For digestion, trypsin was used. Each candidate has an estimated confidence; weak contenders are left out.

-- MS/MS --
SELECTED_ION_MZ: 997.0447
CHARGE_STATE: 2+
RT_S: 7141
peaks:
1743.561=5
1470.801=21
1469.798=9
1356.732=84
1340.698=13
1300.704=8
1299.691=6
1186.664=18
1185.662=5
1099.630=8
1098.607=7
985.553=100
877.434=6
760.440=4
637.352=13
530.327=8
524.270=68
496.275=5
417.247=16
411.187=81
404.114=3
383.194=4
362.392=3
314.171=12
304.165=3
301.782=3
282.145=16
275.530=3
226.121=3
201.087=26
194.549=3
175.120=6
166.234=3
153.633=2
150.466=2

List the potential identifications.
(-17.03)-QVAELIGNSLPQMVILER
ID confidence: 99%
Also possible: none

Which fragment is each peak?
y1 175.120; y2 304.165; y3 417.247; y4 530.327; y6 760.440; y8 985.553; y10 1185.662; y11 1299.691; y12 1356.732; y13 1469.798; b3 282.145; b4 411.187; b5 524.270; b6 637.352; b9-H2O 877.434; a4 383.194; a5 496.275; AE internal 201.087; AEL internal 314.171; y11 M+1 1300.704

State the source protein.
Developmental regulator flbA (SMACR_00901, A0A8S8ZN86), residues 420 to 437 (shared; other genes: 1).

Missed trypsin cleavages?
It has none.